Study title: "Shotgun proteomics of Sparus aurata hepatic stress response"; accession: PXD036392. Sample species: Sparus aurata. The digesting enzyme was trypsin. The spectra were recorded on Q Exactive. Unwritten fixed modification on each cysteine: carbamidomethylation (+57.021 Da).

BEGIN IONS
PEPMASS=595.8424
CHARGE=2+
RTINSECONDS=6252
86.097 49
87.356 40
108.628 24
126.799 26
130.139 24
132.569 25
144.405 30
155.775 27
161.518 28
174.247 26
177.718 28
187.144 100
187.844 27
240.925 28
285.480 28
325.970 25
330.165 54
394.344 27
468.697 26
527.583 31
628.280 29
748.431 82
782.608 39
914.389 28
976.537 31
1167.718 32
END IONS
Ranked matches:
  TLDLPIYVTR - 90%
Mods: none; Monoisotopic mass: 1189.6707 Da; Mass error: -0.4 ppm; Explained intensity: 35%; Neutral mass: 1189.670 Da
Explained peaks: a2 187.144, y6 748.431, b3 330.165, L/I immonium 86.097, y8 976.537